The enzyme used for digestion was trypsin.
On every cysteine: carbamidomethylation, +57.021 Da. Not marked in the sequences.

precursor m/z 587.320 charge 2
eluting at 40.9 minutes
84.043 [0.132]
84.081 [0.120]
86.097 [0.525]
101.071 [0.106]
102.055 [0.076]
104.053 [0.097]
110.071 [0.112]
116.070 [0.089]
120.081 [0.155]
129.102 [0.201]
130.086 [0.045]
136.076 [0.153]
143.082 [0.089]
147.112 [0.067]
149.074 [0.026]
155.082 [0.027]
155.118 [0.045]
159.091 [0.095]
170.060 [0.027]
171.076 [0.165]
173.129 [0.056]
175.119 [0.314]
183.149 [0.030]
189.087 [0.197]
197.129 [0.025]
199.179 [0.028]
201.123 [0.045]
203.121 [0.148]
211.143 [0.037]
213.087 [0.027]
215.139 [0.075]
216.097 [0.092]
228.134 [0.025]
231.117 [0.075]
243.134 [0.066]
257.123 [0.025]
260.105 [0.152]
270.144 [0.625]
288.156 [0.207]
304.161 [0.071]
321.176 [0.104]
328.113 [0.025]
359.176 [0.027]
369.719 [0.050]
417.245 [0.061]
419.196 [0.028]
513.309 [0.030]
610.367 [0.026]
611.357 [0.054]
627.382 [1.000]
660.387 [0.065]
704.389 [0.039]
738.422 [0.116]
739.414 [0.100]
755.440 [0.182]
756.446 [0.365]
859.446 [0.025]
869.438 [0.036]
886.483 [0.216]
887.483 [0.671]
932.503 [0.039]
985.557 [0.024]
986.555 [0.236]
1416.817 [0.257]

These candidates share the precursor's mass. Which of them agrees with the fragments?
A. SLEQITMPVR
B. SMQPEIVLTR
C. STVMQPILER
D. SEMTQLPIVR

C

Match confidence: confident
Identified fragments: [(175.119, "y1"), (304.161, "y2"), (417.245, "y3"), (627.382, "y5"), (755.440, "y6"), (886.483, "y7"), (985.557, "y8"), (189.087, "b2"), (288.156, "b3"), (419.196, "b4"), (513.309, "y4-NH3"), (171.076, "b2-H2O"), (270.144, "b3-H2O"), (173.129, "TV-CO internal"), (183.149, "PI-CO internal"), (201.123, "TV internal"), (203.121, "VM-CO internal"), (211.143, "PI internal"), (215.139, "LE-CO internal"), (231.117, "VM internal"), (243.134, "LE internal"), (260.105, "MQ internal"), (359.176, "VMQ internal"), (86.097, "imm. L/I"), (101.071, "imm. Q"), (102.055, "imm. E"), (104.053, "imm. M")]